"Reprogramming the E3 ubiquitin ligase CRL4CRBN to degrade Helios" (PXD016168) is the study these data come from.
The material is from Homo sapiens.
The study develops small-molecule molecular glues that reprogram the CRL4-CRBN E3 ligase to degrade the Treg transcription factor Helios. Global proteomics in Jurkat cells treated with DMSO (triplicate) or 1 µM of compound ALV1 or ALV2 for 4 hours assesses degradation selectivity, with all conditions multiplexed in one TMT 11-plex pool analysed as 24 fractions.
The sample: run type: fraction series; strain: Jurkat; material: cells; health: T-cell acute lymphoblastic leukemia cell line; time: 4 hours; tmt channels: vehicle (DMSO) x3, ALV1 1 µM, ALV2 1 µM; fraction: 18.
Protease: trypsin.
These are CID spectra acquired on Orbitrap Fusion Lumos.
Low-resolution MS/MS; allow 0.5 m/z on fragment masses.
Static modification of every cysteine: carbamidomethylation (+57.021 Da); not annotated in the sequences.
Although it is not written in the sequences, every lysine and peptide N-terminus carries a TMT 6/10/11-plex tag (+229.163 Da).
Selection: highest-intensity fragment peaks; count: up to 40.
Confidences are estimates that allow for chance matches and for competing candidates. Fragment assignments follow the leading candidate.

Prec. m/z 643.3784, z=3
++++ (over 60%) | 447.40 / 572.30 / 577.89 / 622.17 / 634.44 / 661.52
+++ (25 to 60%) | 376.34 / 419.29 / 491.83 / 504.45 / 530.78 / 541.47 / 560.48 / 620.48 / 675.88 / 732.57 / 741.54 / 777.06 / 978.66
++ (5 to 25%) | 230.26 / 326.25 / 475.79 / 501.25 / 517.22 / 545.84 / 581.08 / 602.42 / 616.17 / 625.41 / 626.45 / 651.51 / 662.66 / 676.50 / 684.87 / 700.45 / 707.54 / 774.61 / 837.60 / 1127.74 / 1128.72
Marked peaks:
* 376.34 = y(1) +K
* 447.40 = y(2) +A
* 560.48 = y(3) +L
* 661.52 = y(4) +T
* 774.61 = y(5) +I
* 978.66 = y(7) +GM[+15.9949]
* 651.51 = b(4)
* 326.25 = b(4)^2+
* 837.60 = b(5) +W
* 419.29 = b(5)^2+
* 475.79 = b(6)^2+ +L
* 504.45 = b(7)^2+ +G
* 577.89 = b(8)^2+ +M[+15.9949]
* 634.44 = b(9)^2+ +I
* 684.87 = b(10)^2+ +T
* 741.54 = b(11)^2+ +L
* 777.06 = b(12)^2+ +A
* 625.41 = b(9)-18^2+
* 732.57 = b(11)-18^2+
* 662.66 = y(4) isotope
Leading candidate: NLGHWLGM[+15.9949]ITLAK (0.99)
Calculated mass: 1927.1119 Da | Matched intensity: 61% | Cleavages seen: 9 of 12 | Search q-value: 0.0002 | Taxon: Homo sapiens | Order not fixed by the main ion series: N1-H4